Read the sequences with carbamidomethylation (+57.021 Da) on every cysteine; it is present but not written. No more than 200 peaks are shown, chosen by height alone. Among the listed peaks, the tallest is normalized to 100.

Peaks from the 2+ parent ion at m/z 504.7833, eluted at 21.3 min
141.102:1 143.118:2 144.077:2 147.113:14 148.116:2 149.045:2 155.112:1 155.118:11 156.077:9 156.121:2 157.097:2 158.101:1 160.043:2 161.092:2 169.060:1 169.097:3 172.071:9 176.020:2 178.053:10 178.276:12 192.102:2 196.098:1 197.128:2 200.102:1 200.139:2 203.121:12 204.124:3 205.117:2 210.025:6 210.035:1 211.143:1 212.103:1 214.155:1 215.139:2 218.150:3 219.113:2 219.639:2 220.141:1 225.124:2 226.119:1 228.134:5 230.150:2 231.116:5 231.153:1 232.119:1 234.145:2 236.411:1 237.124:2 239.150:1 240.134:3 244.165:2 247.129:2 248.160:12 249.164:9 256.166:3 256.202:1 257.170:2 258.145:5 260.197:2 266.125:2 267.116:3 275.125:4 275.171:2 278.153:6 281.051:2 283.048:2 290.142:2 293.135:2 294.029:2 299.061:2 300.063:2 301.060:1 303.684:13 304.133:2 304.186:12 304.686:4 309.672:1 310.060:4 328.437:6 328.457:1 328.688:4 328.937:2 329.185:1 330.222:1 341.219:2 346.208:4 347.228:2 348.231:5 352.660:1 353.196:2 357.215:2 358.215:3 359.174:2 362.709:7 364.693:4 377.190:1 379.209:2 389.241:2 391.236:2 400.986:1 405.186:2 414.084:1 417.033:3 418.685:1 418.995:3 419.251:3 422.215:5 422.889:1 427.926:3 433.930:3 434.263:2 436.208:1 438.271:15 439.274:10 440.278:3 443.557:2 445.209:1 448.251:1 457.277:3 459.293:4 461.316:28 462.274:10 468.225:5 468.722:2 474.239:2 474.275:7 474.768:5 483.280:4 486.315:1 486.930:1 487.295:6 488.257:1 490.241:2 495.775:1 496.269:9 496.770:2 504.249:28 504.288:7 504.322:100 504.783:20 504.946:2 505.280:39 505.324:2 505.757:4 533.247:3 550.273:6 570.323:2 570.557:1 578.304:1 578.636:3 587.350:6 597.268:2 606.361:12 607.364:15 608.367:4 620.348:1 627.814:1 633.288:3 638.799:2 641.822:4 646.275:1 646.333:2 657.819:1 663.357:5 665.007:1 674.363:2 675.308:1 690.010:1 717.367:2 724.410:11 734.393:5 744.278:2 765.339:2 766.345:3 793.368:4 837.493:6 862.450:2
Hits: {"[+43.0058]-QIHQIAQK": "80%", "none of these": "20%"}
Precursor neutral mass: 1007.552 Da
Matched peaks:
504.783  precursor 2+
147.113  y1
724.410  y6
496.269  precursor-NH3 2+
172.071  b1
362.709  y6 2+
550.273  b4
587.350  y5
837.493  y7
734.393  b6
663.357  b5
422.215  b3
258.145  y2-NH3
346.208  y3
459.293  y4
533.247  b4-NH3
419.251  y7 2+
275.171  y2
379.209  int IHQ
862.450  b7
144.077  a1
717.367  b6-NH3
646.333  b5-NH3
230.150  y4 2+
405.186  b3-NH3
496.770  precursor-NH3 2+ 13C
570.323  y5-NH3
148.116  y1 13C
329.185  y3-NH3
495.775  precursor-H2O 2+

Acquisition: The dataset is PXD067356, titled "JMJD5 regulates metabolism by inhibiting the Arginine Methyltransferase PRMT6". Species in the dataset: Homo sapiens and Mus musculus. The study asks how the dioxygenase JMJD5 acts on its targets and identifies arginine hydroxylation of ISY1, which then inhibits PRMT6. These runs analyse ISY1 in the presence of wild-type or catalytically dead JMJD5, in triplicate, presumably to detect the JMJD5-dependent hydroxylation. Recorded for this sample: genotype: JMJD5 wild type. Protein digestion was performed with trypsin. Instrument used: Orbitrap Fusion Lumos. Fragmentation used: HCD.